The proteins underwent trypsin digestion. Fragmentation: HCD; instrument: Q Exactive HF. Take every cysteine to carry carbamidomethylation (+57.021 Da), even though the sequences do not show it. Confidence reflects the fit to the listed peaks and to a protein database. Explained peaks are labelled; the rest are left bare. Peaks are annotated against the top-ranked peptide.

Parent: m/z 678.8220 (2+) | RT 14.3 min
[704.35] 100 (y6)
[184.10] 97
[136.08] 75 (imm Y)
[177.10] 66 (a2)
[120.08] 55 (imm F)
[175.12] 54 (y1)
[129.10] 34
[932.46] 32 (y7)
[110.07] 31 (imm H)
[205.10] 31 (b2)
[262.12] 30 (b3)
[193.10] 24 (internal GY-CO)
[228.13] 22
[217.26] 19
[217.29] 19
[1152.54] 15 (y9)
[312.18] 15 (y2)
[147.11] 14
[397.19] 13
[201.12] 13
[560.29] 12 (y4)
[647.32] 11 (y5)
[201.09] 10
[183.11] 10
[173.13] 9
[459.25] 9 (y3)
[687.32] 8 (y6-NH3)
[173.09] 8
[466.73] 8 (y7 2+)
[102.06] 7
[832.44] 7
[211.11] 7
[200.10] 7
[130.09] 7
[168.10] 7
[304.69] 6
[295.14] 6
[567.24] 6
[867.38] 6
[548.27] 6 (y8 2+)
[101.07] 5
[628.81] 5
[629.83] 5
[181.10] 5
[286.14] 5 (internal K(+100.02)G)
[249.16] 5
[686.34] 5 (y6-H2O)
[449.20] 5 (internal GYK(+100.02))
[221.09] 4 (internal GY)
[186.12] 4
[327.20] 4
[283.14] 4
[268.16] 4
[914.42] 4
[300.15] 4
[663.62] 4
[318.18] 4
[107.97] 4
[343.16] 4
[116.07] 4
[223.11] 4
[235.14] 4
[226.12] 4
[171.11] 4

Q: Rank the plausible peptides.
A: GFGYK(+100.02)GSTFHR
Posterior probability: 99%

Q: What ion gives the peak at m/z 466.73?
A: m/z 466.73 is assigned as y7 2+, that is, the last 7 residues (KGSTFHR), charge 2+.

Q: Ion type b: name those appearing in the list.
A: b2 and b3.

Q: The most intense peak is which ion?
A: The annotation at m/z 704.35 is y6, which stands for the last 6 residues (GSTFHR), charge 1+.